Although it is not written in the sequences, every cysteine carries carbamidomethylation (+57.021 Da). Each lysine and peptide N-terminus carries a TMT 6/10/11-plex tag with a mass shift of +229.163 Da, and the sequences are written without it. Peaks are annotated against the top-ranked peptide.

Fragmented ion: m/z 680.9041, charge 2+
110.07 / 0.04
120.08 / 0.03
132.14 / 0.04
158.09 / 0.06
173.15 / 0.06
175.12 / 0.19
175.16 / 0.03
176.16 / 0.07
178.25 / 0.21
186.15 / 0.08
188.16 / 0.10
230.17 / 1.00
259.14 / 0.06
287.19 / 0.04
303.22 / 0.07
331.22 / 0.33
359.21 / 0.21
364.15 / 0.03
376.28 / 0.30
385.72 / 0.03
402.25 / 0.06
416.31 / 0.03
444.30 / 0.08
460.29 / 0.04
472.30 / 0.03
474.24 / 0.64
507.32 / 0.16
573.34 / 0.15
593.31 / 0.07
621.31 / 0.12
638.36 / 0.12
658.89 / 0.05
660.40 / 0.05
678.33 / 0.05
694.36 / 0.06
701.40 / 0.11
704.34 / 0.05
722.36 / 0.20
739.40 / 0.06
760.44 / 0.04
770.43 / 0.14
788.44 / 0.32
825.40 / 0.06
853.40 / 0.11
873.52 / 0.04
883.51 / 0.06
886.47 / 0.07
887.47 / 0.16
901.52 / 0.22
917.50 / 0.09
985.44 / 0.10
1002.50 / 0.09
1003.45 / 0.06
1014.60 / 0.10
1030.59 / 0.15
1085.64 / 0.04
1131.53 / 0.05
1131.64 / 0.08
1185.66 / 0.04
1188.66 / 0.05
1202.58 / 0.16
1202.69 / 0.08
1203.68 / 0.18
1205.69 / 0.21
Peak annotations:
158.09 y1-NH3
175.12 y1
230.17 intact tag
259.14 y2-NH3
287.19 y5(2+)
303.22 a1
331.22 b1
416.31 a2
444.30 b2
460.29 y4
573.34 b3
660.40 y6
701.40 b4
760.44 a5
770.43 b5-H2O
788.44 b5
873.52 a6
883.51 b6-H2O
901.52 b6
917.50 y8
1014.60 b7
1030.59 y9
1085.64 b8
Best hit: TIEQSLLATR
Conf.: 99%
PTMs: only the fixed ones | Elemental formula: C56[13C]4H106N15[15N]O19 | Calculated monoisotopic mass: 1359.7925 Da | Error: +0.9 ppm | Intensity explained: 43% | Cleavages seen: 9 of 9 | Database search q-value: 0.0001 | From protein: Ankyrin repeat- and BTB/POZ domain-containing protein 3 (ABTB3, A6QL63)

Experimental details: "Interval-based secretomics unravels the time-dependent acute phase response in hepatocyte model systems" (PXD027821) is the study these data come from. The sample originates from Homo sapiens. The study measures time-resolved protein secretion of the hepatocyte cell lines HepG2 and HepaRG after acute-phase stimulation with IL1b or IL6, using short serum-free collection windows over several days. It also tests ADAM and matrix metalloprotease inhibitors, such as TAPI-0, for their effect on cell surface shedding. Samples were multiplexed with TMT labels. Sample conditions: material: secretome (cell culture supernatant). The peptides result from digestion with trypsin. The instrument used was Q Exactive.